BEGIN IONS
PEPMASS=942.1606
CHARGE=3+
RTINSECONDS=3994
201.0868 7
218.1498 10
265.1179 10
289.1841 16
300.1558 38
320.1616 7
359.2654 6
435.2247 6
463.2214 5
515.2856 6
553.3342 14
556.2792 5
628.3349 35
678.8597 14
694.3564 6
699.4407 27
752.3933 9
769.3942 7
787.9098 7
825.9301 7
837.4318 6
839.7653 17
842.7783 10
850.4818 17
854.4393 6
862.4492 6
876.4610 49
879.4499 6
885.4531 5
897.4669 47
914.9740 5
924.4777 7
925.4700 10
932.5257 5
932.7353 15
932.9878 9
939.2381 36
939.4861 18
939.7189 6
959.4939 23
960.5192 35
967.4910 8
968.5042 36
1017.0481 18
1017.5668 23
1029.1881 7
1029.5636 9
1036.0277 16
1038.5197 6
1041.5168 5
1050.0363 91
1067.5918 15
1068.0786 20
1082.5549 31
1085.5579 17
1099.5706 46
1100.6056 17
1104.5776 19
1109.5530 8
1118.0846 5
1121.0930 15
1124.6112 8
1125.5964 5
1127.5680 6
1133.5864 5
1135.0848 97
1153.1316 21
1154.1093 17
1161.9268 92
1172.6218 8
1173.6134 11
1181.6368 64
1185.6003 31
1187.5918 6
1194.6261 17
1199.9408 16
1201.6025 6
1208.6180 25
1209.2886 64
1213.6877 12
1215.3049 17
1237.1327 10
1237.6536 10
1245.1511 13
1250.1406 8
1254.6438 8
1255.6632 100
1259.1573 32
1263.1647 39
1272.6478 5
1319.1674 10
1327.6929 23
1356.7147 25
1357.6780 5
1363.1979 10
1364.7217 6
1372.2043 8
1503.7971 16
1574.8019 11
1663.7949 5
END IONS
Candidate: VAEYGGNTLGYGSRSVLGTGWPKDLVK - 0.99
PTMs: none | Chemical formula: C127H198N34O39 | Precursor mass error: +1.6 ppm | Explained intensity: 22% | Bonds covered: 14 of 26 | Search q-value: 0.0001 | Organism: Mus musculus | Precursor neutral mass: 2823.460 Da
Interpreted peaks:
300.1558 b3
359.2654 y3
435.2247 a4
463.2214 b4
553.3342 int(PKDLV)
699.4407 y6
850.4818 y16 2+
885.4531 y25 3+
960.5192 y18 2+
1017.0481 y19 2+
1067.5918 y20 2+
1100.6056 y10
1124.6112 y21 2+
1153.1316 y22 2+
1172.6218 y23-H2O 2+
1181.6368 y23 2+
1213.6877 y11
1254.6438 y24-NH3 2+
1263.1647 y24 2+
1319.1674 y25-NH3 2+
1327.6929 y25 2+
1363.1979 y26 2+

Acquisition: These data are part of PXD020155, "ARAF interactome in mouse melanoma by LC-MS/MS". organism=Mus musculus. The digest was prepared with trypsin. How were the spectra acquired? On Q Exactive HF-X, using HCD.